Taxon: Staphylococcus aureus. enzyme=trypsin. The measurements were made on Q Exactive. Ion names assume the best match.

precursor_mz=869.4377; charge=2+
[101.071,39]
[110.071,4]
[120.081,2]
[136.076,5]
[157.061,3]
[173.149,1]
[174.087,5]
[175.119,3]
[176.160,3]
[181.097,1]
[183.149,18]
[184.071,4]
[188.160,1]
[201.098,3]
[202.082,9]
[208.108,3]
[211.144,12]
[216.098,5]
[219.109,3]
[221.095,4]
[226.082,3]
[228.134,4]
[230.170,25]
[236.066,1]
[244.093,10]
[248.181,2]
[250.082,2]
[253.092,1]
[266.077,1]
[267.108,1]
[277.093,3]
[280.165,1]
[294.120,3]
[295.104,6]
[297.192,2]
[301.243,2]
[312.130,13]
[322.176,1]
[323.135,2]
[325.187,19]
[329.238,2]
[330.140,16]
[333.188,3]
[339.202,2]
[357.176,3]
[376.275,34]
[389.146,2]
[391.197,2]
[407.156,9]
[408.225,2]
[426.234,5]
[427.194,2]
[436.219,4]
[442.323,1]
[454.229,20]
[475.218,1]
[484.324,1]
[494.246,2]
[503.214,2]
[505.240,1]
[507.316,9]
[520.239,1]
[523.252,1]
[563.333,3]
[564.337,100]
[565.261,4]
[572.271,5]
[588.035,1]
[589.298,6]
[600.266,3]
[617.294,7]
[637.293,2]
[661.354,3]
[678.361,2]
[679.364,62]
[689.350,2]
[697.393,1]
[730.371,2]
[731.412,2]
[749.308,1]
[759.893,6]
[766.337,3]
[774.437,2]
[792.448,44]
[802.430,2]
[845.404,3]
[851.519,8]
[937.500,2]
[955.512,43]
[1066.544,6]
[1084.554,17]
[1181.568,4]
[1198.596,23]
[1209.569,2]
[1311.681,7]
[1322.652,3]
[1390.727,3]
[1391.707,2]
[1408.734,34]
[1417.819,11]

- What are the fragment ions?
  376.275 y1, 507.316 y2, 564.337 y3, 679.364 y4, 792.448 y5, 955.512 y6, 1084.554 y7, 1198.596 y8, 1311.681 y9, 1408.734 y10, 202.082 b2, 330.140 b3, 427.194 b4, 661.354 y4-H2O, 774.437 y5-H2O, 937.500 y6-H2O, 1066.544 y7-H2O, 1181.568 y8-NH3, 1390.727 y10-H2O, 1391.707 y10-NH3, 759.893 y11-H2O^2, 184.071 b2-H2O, 312.130 b3-H2O, 523.252 b5-NH3, 637.293 b6-NH3, 766.337 b7-NH3, 174.087 a2, 183.149 internal PL-CO, 211.144 internal PL, 216.098 internal SQ, 226.082 internal NE-H2O, 228.134 internal LN, 244.093 internal NE, 325.187 internal PLN, 339.202 internal QPL, 357.176 internal LNE, 389.146 internal NEY-H2O, 407.156 internal NEY, 426.234 internal SQPL, 454.229 internal PLNE, 520.239 internal LNEY, 617.294 internal PLNEY, 101.071 immonium Q, 136.076 immonium Y, 230.170 whole tag

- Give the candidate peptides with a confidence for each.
  NSQPLNEYIDGMK(tmt)
Confidence in the match: firm

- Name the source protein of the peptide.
  Thioredoxin (NCTC8317_01881, A0AB74Q5Q8), residues 10 to 22 (not unique: other genes encoding it, 5).

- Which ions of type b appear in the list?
  b2, b3 and b4.

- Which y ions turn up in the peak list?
  y1, y2, y3, y4, y5, y6, y7, y8, y9 and y10.